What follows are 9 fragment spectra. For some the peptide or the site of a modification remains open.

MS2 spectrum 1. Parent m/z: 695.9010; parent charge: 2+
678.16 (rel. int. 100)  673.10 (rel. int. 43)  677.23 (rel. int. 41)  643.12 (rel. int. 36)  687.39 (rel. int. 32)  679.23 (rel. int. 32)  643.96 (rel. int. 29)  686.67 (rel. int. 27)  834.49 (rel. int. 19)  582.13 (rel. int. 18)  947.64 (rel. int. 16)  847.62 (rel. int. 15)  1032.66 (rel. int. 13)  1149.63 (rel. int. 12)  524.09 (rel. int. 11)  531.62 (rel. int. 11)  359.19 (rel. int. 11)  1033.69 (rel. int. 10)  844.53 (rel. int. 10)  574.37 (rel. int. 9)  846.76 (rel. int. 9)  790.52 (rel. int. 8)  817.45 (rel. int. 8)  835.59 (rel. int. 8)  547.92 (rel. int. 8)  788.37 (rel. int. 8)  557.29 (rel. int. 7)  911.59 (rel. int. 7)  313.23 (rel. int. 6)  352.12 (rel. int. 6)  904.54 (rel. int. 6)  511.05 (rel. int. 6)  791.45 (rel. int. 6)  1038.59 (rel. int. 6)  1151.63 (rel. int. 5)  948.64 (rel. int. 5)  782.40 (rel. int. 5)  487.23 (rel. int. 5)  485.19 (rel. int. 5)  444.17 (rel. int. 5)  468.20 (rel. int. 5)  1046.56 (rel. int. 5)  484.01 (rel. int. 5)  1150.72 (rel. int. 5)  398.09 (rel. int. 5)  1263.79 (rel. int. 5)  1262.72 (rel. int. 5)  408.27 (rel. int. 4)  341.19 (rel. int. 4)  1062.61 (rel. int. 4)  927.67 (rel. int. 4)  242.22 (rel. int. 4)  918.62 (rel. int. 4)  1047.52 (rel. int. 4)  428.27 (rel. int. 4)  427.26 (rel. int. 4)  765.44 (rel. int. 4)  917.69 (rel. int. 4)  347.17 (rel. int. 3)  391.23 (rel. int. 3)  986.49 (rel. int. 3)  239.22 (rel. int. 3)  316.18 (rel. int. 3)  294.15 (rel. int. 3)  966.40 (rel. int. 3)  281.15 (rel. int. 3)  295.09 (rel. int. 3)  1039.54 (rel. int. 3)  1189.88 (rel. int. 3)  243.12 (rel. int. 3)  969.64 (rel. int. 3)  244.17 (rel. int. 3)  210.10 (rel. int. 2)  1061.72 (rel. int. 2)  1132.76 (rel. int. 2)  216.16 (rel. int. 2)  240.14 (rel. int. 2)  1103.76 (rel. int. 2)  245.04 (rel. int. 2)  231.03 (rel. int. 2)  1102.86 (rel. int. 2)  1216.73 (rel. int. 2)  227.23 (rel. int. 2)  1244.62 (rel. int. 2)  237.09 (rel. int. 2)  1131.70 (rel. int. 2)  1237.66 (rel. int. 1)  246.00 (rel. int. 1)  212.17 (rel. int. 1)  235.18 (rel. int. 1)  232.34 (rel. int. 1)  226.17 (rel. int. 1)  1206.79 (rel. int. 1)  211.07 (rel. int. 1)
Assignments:
m/z 359.19: y3 +PS(fo)K
m/z 487.23: y4 +K
m/z 574.37: y5 +S
m/z 687.39: y6 +L
m/z 834.49: y7 +F
m/z 947.64: y8 +I
m/z 1062.61: y9 +D
m/z 531.62: y9 2+
m/z 1149.63: y10 +S
m/z 1262.72: y11 +L
m/z 242.22: b2 +KL
m/z 444.17: b4 +SD
m/z 817.45: b7 +IFL
m/z 904.54: b8 +S
m/z 1032.66: b9 +K
m/z 341.19: y3-H2O
m/z 427.26: b4-NH3
m/z 686.67: precursor-H2O 2+
m/z 835.59: y7 isotope
m/z 948.64: y8 isotope
m/z 1033.69: b9 isotope
m/z 1150.72: y10 isotope
What it could be:
  KLSDIFLSKPS(fo)K, probability 60%
  KLSDIFLSKPSK(fo), probability 25%
Protein match: Transcription regulatory protein SNF2 (SNF2, P22082)

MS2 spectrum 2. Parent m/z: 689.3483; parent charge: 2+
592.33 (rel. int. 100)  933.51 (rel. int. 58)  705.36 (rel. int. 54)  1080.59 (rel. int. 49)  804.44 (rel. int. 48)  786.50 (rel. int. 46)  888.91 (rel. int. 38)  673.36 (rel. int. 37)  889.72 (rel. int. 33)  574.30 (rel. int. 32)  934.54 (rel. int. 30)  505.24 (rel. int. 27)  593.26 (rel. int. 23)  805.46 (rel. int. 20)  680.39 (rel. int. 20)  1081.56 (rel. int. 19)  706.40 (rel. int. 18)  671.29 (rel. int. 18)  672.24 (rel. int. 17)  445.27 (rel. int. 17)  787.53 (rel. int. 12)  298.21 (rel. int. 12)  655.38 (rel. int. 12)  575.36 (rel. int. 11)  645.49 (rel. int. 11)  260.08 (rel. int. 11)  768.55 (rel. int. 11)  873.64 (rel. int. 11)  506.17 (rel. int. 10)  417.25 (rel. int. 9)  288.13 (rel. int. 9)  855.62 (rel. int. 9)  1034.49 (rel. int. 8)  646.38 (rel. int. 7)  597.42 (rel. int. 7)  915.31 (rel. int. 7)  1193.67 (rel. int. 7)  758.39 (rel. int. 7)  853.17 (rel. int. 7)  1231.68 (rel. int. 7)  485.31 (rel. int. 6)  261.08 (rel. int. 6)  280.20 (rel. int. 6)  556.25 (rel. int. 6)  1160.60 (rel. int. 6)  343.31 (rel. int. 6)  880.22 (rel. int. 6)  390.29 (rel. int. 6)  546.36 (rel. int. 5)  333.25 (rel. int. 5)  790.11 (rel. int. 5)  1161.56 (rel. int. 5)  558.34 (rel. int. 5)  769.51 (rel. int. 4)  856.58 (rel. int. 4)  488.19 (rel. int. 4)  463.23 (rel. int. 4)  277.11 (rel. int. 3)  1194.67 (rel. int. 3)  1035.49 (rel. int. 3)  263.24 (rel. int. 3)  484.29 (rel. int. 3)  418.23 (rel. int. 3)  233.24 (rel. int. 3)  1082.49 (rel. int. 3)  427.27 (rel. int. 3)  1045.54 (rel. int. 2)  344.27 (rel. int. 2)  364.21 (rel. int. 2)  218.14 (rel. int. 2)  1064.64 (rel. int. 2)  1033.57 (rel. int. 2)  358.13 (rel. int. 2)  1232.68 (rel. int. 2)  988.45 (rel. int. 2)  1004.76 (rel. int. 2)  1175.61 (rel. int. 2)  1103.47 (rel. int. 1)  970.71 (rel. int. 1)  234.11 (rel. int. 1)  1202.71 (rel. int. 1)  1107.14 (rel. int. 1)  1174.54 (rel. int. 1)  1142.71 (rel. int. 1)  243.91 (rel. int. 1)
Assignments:
m/z 218.14: y2 +AK
m/z 390.29: y3 +D(cam)
m/z 505.24: y4 +D
m/z 592.33: y5 +S
m/z 705.36: y6 +L
m/z 804.44: y7 +V
m/z 933.51: y8 +E
m/z 1080.59: y9 +F
m/z 1193.67: y10 +I
m/z 597.42: y10 2+
m/z 298.21: b3 +SPI
m/z 445.27: b4 +F
m/z 574.30: b5 +E
m/z 673.36: b6 +V
m/z 786.50: b7 +L
m/z 873.64: b8 +S
m/z 988.45: b9 +D
m/z 1160.60: b10 +D(cam)
m/z 1231.68: b11 +A
m/z 488.19: y4-NH3
m/z 1175.61: y10-H2O
m/z 280.20: b3-H2O
m/z 427.27: b4-H2O
m/z 556.25: b5-H2O
m/z 655.38: b6-H2O
m/z 768.55: b7-H2O
m/z 855.62: b8-H2O
m/z 417.25: a4
m/z 546.36: a5
m/z 680.39: precursor-H2O 2+
m/z 506.17: y4 isotope
m/z 575.36: b5 isotope
m/z 593.26: y5 isotope
m/z 706.40: y6 isotope
m/z 769.51: b7-H2O isotope
m/z 787.53: b7 isotope
m/z 805.46: y7 isotope
m/z 856.58: b8-H2O isotope
m/z 934.54: y8 isotope
m/z 1081.56: y9 isotope
m/z 1161.56: b10 isotope
m/z 1194.67: y10 isotope
m/z 1232.68: b11 isotope
What it could be:
  SPIFEVLSDD(cam)AK, probability 50%
  SPIFEVLSD(cam)DAK, probability 25%

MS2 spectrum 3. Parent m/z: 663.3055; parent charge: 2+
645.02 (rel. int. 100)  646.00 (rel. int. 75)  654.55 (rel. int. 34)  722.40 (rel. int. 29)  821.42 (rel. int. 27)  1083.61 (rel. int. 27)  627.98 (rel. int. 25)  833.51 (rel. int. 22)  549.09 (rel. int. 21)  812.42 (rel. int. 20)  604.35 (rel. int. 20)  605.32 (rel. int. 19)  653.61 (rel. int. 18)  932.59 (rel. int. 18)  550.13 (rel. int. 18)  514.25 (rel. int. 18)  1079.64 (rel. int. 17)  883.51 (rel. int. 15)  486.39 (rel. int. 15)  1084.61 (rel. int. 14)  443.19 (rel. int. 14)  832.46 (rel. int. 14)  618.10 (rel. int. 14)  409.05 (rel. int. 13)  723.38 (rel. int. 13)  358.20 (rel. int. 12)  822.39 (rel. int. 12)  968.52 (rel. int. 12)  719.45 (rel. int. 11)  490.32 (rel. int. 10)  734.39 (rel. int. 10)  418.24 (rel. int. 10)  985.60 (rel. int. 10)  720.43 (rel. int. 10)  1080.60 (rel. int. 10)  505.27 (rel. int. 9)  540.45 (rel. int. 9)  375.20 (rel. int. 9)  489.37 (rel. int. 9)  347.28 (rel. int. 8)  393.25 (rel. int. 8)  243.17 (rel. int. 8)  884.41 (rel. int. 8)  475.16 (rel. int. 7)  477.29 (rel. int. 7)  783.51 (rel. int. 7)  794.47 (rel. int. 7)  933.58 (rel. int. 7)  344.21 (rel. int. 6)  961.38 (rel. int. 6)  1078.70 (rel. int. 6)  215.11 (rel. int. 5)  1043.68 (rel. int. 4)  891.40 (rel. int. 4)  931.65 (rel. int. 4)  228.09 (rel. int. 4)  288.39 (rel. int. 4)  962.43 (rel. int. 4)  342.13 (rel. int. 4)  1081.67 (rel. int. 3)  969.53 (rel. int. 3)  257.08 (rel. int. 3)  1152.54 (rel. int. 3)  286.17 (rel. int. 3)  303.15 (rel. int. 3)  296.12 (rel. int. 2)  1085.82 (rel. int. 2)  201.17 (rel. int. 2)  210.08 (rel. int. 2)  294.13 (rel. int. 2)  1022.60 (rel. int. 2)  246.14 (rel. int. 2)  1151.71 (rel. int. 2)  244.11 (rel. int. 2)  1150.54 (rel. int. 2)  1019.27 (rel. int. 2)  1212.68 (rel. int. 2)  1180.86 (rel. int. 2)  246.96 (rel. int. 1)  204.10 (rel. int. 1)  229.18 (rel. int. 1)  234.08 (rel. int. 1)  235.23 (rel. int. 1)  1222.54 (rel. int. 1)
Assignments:
m/z 288.39: y2 +LR
m/z 722.40: y5 +D(cam)DM(ox)
m/z 821.42: y6 +V
m/z 968.52: y7 +F
m/z 1083.61: y8 +D
m/z 243.17: b2 +IE
m/z 358.20: b3 +D
m/z 505.27: b4 +F
m/z 604.35: b5 +V
m/z 891.40: b7 +D(cam)D
m/z 418.24: y3-NH3
m/z 215.11: a2
m/z 477.29: a4
m/z 654.55: precursor-H2O 2+
m/z 723.38: y5 isotope
m/z 822.39: y6 isotope
m/z 969.53: y7 isotope
m/z 1084.61: y8 isotope
What it could be:
  IEDFVD(cam)DM(ox)LR, probability 45%
  IEDFVDD(cam)M(ox)LR, probability 30%

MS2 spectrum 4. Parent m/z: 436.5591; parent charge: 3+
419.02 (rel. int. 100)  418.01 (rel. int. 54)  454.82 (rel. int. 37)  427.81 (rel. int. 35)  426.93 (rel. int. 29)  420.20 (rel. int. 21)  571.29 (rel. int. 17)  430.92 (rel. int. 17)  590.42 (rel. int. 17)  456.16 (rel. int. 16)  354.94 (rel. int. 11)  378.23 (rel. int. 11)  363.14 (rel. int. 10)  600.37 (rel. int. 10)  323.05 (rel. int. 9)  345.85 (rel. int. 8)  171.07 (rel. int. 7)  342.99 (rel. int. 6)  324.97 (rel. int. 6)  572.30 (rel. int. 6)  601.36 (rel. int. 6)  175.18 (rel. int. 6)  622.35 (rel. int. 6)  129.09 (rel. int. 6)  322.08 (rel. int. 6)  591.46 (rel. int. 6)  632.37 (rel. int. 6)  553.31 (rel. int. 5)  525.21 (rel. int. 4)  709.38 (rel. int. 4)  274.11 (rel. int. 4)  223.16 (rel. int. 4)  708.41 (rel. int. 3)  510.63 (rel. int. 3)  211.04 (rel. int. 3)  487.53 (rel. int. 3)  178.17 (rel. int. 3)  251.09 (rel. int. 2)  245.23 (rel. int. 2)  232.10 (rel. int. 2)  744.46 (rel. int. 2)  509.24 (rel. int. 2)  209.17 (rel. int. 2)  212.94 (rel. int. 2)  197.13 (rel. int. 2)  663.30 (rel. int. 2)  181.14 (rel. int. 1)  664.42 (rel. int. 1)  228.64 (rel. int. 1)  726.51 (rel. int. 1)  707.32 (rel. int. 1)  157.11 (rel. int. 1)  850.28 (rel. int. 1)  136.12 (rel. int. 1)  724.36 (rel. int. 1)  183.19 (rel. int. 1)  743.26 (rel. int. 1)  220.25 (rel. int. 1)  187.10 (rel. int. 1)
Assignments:
m/z 175.18: y1 +R
m/z 456.16: y4 +GSH
m/z 571.29: y5 +N(deam)
m/z 708.41: y6 +H
m/z 354.94: y6 2+
m/z 590.42: y10 2+
m/z 600.37: b5
m/z 426.93: b7 2+ +HN(deam)
m/z 454.82: b8 2+ +G
m/z 553.31: y5-H2O
m/z 418.01: b7-H2O 2+
m/z 430.92: precursor-H2O 3+
m/z 572.30: y5 isotope
What it could be:
  KC(cam)VVIHN(deam)GSHR, probability 99%
Chemical formula: C54H90N20O16S
Monoisotopic mass: 1306.6564 Da
Precursor error: -0.7 ppm
Protein match: Actin-related protein 7 (ARP7, Q12406)

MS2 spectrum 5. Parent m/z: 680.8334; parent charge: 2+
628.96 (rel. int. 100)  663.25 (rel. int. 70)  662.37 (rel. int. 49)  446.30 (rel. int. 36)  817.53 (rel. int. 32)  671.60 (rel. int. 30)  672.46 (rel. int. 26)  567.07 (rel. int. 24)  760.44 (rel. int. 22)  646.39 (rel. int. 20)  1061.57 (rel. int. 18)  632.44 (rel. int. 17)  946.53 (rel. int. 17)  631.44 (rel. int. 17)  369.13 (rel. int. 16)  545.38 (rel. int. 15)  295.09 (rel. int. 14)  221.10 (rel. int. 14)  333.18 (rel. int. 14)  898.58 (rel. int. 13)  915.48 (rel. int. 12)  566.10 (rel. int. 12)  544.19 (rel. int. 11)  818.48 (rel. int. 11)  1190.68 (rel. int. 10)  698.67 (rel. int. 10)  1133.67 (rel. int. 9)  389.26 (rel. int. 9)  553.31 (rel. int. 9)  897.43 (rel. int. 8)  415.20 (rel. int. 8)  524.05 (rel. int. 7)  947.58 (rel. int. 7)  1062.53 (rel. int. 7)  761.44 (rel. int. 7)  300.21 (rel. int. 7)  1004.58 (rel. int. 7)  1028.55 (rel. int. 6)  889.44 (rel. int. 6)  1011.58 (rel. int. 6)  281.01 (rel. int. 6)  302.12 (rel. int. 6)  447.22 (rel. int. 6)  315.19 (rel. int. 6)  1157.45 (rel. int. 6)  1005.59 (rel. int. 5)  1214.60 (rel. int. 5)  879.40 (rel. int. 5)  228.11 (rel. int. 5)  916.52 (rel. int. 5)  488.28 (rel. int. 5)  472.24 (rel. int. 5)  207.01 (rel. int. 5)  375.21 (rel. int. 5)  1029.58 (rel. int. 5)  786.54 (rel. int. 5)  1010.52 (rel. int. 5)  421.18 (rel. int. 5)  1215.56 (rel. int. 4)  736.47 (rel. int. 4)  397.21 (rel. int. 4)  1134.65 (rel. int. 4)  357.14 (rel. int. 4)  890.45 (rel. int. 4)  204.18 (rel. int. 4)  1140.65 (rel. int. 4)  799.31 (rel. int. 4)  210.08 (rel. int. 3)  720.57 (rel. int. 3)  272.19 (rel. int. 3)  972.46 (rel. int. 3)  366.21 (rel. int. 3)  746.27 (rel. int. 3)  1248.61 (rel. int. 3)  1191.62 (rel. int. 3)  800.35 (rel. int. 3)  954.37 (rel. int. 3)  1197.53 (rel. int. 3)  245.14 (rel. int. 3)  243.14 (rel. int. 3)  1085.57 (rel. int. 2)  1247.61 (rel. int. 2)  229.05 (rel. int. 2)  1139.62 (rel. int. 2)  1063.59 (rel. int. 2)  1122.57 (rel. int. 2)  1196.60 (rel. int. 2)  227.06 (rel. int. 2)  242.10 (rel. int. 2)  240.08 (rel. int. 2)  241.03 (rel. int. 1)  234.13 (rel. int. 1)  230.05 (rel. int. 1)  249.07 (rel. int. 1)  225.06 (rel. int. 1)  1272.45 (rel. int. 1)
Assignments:
m/z 333.18: y2 +E(cam)K
m/z 446.30: y3 +L
m/z 545.38: y4 +V
m/z 646.39: y5 +T
m/z 760.44: y6 +N
m/z 817.53: y7 +G
m/z 946.53: y8 +E
m/z 1061.57: y9 +D
m/z 1190.68: y10 +E
m/z 1247.61: y11 +G
m/z 300.21: b3 +LGE
m/z 415.20: b4 +D
m/z 544.19: b5 +E
m/z 915.48: b9
m/z 1028.55: b10 +L
m/z 1214.60: b11 +E(cam)
m/z 315.19: y2-H2O
m/z 397.21: b4-H2O
m/z 799.31: b8-NH3
m/z 897.43: b9-H2O
m/z 1010.52: b10-H2O
m/z 1011.58: b10-NH3
m/z 1196.60: b11-H2O
m/z 1197.53: b11-NH3
m/z 272.19: a3
m/z 447.22: y3 isotope
m/z 761.44: y6 isotope
m/z 818.48: y7 isotope
m/z 916.52: b9 isotope
m/z 947.58: y8 isotope
m/z 1029.58: b10 isotope
m/z 1062.53: y9 isotope
m/z 1191.62: y10 isotope
m/z 1215.56: b11 isotope
What it could be:
  LGEDEGNTVLE(cam)K, probability 70%

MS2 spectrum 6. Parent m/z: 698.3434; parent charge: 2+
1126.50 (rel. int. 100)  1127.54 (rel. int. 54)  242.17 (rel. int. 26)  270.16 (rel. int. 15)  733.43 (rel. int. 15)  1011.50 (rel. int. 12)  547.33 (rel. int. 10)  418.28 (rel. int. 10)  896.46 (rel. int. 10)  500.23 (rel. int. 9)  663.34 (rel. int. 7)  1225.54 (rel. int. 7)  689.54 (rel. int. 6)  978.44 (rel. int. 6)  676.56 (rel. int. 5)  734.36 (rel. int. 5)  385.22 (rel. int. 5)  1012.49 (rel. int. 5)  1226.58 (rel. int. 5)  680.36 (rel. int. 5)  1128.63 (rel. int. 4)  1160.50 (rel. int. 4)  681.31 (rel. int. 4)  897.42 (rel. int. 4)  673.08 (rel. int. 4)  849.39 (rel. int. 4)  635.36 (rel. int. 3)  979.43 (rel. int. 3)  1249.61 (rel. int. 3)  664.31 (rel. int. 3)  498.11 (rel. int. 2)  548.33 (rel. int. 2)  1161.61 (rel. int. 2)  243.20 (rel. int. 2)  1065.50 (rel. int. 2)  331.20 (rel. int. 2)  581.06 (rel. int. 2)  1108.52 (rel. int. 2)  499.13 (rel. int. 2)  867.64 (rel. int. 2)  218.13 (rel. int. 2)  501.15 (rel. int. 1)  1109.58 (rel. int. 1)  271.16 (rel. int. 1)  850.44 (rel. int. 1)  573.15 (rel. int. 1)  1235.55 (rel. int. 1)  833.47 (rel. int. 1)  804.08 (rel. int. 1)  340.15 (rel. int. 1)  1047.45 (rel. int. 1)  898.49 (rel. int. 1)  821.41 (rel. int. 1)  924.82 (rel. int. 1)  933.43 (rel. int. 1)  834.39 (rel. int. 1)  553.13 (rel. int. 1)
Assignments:
m/z 218.13: y2 +AK
m/z 331.20: y3 +L
m/z 418.28: y4 +S
m/z 547.33: y5 +E
m/z 733.43: y6 +W
m/z 896.46: y7 +Y
m/z 1011.50: y8 +D
m/z 1126.50: y9 +D
m/z 1225.54: y10 +V
m/z 270.16: b2 +(cam)-IV
m/z 385.22: b3 +D
m/z 500.23: b4 +D
m/z 663.34: b5 +Y
m/z 849.39: b6 +W
m/z 978.44: b7 +E
m/z 1065.50: b8 +S
m/z 1249.61: b10 +LA
m/z 1160.50: b9-H2O
m/z 242.17: a2
m/z 635.36: a5
m/z 689.54: precursor-H2O 2+
m/z 501.15: b4 isotope
m/z 548.33: y5 isotope
m/z 664.31: b5 isotope
m/z 734.36: y6 isotope
m/z 850.44: b6 isotope
m/z 897.42: y7 isotope
m/z 979.43: b7 isotope
m/z 1012.49: y8 isotope
m/z 1127.54: y9 isotope
m/z 1161.61: b9-H2O isotope
m/z 1226.58: y10 isotope
What it could be:
  (cam)-IVDDYWESLAK, probability 75%

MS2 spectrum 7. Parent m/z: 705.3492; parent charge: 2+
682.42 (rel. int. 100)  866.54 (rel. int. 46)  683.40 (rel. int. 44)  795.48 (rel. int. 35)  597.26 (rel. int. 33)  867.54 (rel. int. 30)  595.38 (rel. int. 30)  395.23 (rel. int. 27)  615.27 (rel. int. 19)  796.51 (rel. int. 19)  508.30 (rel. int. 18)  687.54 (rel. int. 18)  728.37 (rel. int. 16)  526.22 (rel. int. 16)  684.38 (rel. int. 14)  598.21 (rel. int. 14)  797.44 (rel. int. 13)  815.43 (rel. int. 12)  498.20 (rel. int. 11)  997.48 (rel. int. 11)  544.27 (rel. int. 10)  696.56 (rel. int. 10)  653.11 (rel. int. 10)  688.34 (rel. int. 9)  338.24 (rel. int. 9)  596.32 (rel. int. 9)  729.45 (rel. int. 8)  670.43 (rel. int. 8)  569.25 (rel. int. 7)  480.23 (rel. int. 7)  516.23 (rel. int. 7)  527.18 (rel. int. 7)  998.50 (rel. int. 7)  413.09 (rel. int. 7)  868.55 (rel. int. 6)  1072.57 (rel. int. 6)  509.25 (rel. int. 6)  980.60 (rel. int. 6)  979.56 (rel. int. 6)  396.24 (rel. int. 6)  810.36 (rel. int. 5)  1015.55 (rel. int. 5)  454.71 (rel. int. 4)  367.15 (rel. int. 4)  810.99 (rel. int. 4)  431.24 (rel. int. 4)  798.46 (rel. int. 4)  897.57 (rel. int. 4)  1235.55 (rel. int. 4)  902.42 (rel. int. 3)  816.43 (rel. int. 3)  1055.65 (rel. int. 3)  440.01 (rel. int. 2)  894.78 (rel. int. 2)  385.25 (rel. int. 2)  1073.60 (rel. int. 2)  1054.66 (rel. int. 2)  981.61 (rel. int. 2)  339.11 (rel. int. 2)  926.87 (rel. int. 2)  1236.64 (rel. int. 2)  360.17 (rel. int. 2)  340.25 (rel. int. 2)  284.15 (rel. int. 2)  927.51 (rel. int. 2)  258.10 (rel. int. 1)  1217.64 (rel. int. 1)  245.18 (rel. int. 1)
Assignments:
m/z 338.24: y2 +YR
m/z 395.23: y3 +G
m/z 508.30: y4 +L
m/z 595.38: y5 +S
m/z 682.42: y6 +S
m/z 795.48: y7 +I
m/z 866.54: y8 +A
m/z 979.56: y9 +I
m/z 431.24: b4
m/z 544.27: b5 +I
m/z 615.27: b6 +A
m/z 728.37: b7 +I
m/z 815.43: b8 +S
m/z 902.42: b9 +S
m/z 1015.55: b10 +L
m/z 1072.57: b11 +G
m/z 1235.55: b12 +Y
m/z 284.15: b3-H2O
m/z 413.09: b4-H2O
m/z 526.22: b5-H2O
m/z 597.26: b6-H2O
m/z 997.48: b10-H2O
m/z 1054.66: b11-H2O
m/z 1217.64: b12-H2O
m/z 516.23: a5
m/z 696.56: precursor-H2O 2+
m/z 396.24: y3 isotope
m/z 509.25: y4 isotope
m/z 527.18: b5-H2O isotope
m/z 596.32: y5 isotope
m/z 598.21: b6-H2O isotope
m/z 683.40: y6 isotope
m/z 729.45: b7 isotope
m/z 796.51: y7 isotope
m/z 816.43: b8 isotope
m/z 867.54: y8 isotope
m/z 998.50: b10-H2O isotope
m/z 1073.60: b11 isotope
m/z 1236.64: b12 isotope
What it could be:
  EGS(fo)EIAISSLGYR, probability 55%
  (fo)-EGSEIAISSLGYR, probability 35%
Protein match: SWI/SNF complex subunit SWI3 (SWI3, P32591)

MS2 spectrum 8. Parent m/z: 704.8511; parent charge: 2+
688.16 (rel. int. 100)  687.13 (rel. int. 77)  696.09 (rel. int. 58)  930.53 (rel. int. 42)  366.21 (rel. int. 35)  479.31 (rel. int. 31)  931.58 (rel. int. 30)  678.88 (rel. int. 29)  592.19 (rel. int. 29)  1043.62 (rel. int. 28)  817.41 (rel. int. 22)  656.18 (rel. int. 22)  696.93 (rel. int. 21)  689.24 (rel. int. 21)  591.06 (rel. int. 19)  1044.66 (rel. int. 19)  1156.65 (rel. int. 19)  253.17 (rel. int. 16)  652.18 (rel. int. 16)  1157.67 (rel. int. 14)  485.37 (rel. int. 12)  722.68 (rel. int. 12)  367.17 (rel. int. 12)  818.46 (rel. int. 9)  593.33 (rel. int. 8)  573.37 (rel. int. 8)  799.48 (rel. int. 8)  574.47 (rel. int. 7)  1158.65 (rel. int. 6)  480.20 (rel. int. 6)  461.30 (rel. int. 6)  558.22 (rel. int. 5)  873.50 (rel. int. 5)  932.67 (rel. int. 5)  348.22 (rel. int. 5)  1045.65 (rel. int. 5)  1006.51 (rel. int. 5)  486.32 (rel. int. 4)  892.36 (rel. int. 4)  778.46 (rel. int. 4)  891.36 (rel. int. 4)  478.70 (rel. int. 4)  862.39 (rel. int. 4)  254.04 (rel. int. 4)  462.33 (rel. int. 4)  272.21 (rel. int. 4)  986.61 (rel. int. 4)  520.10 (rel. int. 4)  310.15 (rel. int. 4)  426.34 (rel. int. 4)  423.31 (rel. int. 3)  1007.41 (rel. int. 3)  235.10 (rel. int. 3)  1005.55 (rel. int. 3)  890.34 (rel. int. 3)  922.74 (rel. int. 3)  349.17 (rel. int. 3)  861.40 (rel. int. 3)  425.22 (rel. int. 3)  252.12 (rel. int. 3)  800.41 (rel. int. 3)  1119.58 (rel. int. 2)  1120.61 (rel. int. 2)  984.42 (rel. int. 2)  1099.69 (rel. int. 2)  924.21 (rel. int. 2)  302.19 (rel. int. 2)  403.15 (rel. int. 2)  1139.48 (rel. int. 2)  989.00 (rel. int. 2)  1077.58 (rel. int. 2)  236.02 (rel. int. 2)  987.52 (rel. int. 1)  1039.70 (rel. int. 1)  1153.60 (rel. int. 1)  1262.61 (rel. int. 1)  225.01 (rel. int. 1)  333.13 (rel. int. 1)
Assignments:
m/z 333.13: y2 +E(cam)K
m/z 688.16: y5 +PEE
m/z 817.41: y6 +E
m/z 930.53: y7 +I
m/z 1043.62: y8 +I
m/z 1156.65: y9 +L
m/z 253.17: b2 +DH
m/z 366.21: b3 +L
m/z 479.31: b4 +I
m/z 1262.61: b10
m/z 573.37: y4-H2O
m/z 799.48: y6-H2O
m/z 235.10: b2-H2O
m/z 348.22: b3-H2O
m/z 461.30: b4-H2O
m/z 696.09: precursor-H2O 2+
m/z 367.17: b3 isotope
m/z 480.20: b4 isotope
m/z 689.24: y5 isotope
m/z 931.58: y7 isotope
m/z 1044.66: y8 isotope
m/z 1157.67: y9 isotope
What it could be:
  DHLIIEPEEE(cam)K, probability 45%
  DHLIIEPE(cam)EEK, probability 20%
  DHLIIEPEE(cam)EK, probability 10%

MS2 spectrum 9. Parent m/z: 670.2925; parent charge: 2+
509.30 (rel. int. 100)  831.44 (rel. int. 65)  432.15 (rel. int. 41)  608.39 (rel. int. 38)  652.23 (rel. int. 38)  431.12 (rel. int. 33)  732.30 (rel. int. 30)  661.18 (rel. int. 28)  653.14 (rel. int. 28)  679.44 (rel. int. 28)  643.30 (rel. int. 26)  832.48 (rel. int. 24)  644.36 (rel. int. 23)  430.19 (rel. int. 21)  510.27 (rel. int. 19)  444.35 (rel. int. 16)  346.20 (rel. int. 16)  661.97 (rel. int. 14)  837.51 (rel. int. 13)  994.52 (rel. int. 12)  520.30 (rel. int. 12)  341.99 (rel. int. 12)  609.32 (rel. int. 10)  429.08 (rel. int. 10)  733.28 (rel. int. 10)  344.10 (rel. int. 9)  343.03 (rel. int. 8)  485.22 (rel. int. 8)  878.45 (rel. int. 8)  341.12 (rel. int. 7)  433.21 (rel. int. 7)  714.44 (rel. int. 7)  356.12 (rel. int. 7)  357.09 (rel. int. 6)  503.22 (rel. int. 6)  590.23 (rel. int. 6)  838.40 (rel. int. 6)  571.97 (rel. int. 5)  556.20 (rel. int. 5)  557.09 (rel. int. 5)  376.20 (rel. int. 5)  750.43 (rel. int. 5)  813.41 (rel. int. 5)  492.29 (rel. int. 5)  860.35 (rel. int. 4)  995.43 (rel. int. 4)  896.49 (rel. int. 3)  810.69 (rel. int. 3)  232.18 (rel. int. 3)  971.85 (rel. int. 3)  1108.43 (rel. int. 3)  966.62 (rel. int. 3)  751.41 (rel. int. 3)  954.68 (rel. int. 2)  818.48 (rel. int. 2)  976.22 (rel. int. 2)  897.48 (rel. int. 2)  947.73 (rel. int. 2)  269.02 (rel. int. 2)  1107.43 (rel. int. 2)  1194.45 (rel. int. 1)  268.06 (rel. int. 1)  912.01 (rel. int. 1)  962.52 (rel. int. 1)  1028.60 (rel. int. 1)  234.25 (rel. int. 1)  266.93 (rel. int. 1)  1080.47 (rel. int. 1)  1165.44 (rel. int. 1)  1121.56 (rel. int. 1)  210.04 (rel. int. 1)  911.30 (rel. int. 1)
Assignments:
m/z 232.18: y2 +GR
m/z 509.30: y4 +YN
m/z 608.39: y5 +V
m/z 679.44: y6 +A
m/z 750.43: y7 +A
m/z 837.51: y8 +S
m/z 966.62: y9 +E
m/z 503.22: b4
m/z 590.23: b5 +S
m/z 732.30: b7 +AA
m/z 831.44: b8 +V
m/z 994.52: b9 +Y
m/z 1108.43: b10 +N
m/z 492.29: y4-NH3
m/z 356.12: b3-H2O
m/z 485.22: b4-H2O
m/z 643.30: b6-H2O
m/z 714.44: b7-H2O
m/z 813.41: b8-H2O
m/z 346.20: a3 or y3
m/z 510.27: y4 isotope
m/z 609.32: y5 isotope
m/z 733.28: b7 isotope
m/z 751.41: y7 isotope
m/z 832.48: b8 isotope
m/z 838.40: y8 isotope
m/z 995.43: b9 isotope
What it could be:
  (fo)-EESESAAVYNGR, probability 70%
  EES(fo)ESAAVYNGR, probability 15%
Protein match: Transcription regulatory protein SNF2 (SNF2, P22082)

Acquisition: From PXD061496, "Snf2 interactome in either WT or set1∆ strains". Organism of origin: Saccharomyces cerevisiae. The study asks whether the histone H3K4 methyltransferase complex SET1C/COMPASS interacts with and methylates the SWI/SNF remodeler subunit Snf2 in vivo. GFP-tagged Snf2 was affinity-purified with GFP nanobodies from wild-type and set1 deletion yeast strains (three biological replicates each, plus untagged controls), and co-purifying proteins and modifications were identified by LC-MS/MS. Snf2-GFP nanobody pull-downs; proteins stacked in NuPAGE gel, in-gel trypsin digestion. The protein sample was treated with trypsin for digestion. The instrument was Orbitrap Fusion. Fragments were measured at unit resolution, so match them within 0.5 m/z.